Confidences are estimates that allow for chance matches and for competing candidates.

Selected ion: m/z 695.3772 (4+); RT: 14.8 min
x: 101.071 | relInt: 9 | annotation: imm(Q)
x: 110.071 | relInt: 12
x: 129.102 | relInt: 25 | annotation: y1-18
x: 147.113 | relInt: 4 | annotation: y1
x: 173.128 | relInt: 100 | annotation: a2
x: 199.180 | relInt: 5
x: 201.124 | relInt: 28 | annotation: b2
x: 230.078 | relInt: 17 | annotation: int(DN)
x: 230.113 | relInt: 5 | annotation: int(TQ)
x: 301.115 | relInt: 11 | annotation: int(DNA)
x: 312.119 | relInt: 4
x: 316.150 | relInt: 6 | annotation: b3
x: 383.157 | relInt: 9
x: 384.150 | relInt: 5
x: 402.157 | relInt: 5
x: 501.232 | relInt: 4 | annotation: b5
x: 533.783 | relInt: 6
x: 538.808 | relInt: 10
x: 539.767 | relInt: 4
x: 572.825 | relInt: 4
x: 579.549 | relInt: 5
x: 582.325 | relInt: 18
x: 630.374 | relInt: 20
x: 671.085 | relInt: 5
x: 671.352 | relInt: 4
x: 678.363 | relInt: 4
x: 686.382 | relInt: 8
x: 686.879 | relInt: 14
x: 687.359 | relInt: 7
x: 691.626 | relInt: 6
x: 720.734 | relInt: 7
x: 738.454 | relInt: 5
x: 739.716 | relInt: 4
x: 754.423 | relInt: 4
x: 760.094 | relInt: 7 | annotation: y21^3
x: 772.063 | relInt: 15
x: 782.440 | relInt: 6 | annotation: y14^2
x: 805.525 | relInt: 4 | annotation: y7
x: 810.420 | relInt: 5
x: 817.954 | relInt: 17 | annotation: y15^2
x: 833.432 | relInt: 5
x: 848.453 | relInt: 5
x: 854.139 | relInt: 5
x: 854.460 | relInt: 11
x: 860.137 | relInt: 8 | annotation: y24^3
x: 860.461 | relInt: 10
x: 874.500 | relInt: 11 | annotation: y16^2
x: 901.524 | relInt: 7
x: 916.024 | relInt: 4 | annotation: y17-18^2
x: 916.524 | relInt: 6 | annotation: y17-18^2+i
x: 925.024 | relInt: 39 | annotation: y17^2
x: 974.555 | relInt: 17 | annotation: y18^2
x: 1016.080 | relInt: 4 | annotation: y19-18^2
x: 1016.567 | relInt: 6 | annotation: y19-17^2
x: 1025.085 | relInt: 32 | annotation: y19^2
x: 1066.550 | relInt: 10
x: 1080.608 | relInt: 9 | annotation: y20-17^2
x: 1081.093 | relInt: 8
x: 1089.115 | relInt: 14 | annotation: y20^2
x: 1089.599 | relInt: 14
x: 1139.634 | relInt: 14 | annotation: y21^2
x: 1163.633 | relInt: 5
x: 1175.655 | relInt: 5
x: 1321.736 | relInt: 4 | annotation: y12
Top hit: TVDNATQTVTIANKTTGEQTTLSKKK, probability 99%
PTMs: none
Chemical formula: C116H204N34O44
Monoisotopic mass: 2777.4771 Da
Explained intensity: 60%
Backbone bonds with an ion: 13 of 25
Protein: Uncharacterized protein (Amuc_1099, B2UR40)
Residues the ladder does not order: T1-V2, N4-A5, N13-K14, T15-Q19, T20-K25

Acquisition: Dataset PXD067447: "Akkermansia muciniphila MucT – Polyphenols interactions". Organism of origin: Akkermansia muciniphila ATCC BAA-835. Sample details: strain: MucT (ATCC BAA-835); material: cells; medium: basal medium; treatment: vehicle control; time: 12 h. Protease for the digest: trypsin. Peptides were fragmented with HCD and the spectra were recorded on Orbitrap Exploris 480.